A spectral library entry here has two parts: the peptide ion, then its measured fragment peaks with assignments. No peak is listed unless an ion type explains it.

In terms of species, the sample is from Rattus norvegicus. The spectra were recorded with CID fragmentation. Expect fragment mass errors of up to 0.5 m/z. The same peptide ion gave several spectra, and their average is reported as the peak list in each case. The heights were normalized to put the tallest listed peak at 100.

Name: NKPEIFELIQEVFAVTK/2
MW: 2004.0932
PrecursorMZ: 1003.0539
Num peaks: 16
339.9 23 b3+
468.9 10 b4+
565.1 25 y5+ or b5-NH3+
664.0 15 y6+
729.1 30 b6+
793.2 28 y7+
824.2 13 y14-H2O++
840.3 14 b7-H2O+
881.8 52 y15++
921.2 30 y8+
971.4 22 b8+
1034.3 69 y9+
1276.6 32 y11+
1423.4 100 y12+
1424.5 31 y12+ iso1
1536.4 18 y13+
Confidence: confident

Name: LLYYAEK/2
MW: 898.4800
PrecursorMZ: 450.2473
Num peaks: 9
199.1 13 a2+
227.1 14 b2+
510.3 6 y4+
511.3 1 y4+ iso1
553.2 30 b4+
673.3 100 y5+
674.3 15 y5+ iso1
786.4 5 y6+
787.4 1 y6+ iso1
Confidence: confident

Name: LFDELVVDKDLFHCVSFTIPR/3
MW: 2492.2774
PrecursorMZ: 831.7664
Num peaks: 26
486.4 14 y4+
530.5 46 b9++ or y9++
604.2 20 y10++
633.4 29 y5+
634.5 16 y5+ iso1
660.6 44 y11++
706.9 16 y18+++
717.4 25 b6+
720.5 60 y6+
721.5 20 y6+ iso1
745.3 28 y19+++
782.1 52 y13++
786.7 52 b13++
816.4 17 b7+
819.6 72 y7+
820.5 41 y7+ iso1
887.7 19 b15++
889.2 68 y15++
922.4 100 y8+
923.5 34 y8+ iso1
931.3 25 b16++ or b8+
938.8 73 y16++
995.4 51 y17++
1059.6 43 y9+ or b9+
1117.0 45 y19++
1434.6 25 y12+ or b12+
Confidence: confident

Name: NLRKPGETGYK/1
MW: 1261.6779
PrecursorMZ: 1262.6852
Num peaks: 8
751.4 9 y7+
752.6 2 y7+ iso1
795.5 21 b7+
796.5 6 b7+ iso1
1035.6 6 y9+
1036.6 2 y9+ iso1
1244.7 47 parent-H2O+
1245.6 100 parent-NH3+
Confidence: confident

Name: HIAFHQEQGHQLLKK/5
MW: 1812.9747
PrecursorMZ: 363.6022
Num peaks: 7
251.2 26 b2+
275.3 32 y2+
355.1 100 y9-H2O+++
388.2 59 y3+
412.3 83 y7++
469.2 37 b4+
476.5 47 y8++ or b12+++
Confidence: confident